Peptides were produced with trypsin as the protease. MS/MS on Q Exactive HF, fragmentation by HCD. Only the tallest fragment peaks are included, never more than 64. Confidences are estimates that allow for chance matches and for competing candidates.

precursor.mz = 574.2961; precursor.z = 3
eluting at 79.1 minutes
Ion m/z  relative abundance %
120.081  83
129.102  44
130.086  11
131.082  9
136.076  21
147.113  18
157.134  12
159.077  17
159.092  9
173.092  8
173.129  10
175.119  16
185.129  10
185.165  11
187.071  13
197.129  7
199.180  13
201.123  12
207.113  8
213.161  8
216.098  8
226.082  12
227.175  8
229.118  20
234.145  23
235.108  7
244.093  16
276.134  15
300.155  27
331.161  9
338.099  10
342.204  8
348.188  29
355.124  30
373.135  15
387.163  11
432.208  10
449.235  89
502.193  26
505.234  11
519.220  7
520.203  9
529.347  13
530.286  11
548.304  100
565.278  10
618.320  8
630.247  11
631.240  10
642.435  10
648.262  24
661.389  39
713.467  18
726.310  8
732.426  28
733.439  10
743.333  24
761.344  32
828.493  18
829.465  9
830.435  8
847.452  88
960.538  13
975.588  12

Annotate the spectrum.
147.113 -> y1 +K | 234.145 -> y2 +S | 348.188 -> y3 +N | 449.235 -> y4 +T | 548.304 -> y5 +V | 661.389 -> y6 +L | 732.426 -> y7 +A | 847.452 -> y8 +D | 960.538 -> y9 +I | 244.093 -> b2 +EN | 373.135 -> b3 +E | 520.203 -> b4 +F | 648.262 -> b5 +Q | 761.344 -> b6 +L | 129.102 -> y1-18 | 130.086 -> y1-17 | 331.161 -> y3-17 | 432.208 -> y4-17 | 226.082 -> b2-18 | 355.124 -> b3-18 | 502.193 -> b4-18 | 630.247 -> b5-18 | 631.240 -> b5-17 | 743.333 -> b6-18 | 216.098 -> a2 | 157.134 -> int(AL-28) | 159.077 -> int(DA-28) | 173.129 -> int(VT-28) | 185.129 -> int(AL) | 185.165 -> int(LV-28) | 187.071 -> int(DA) | 199.180 -> int(LI-28) | 201.123 -> int(VT) | 213.161 -> int(LV) | 227.175 -> int(LI) | 229.118 -> int(ID) | 276.134 -> int(FQ) | 300.155 -> int(IDA) | 342.204 -> int(LID) | 519.220 -> int(NEFQ) | 120.081 -> Imm-F

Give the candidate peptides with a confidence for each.
ENEFQLIDALVTNSK (almost certain)

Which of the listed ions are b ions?
b2, b3, b4, b5 and b6.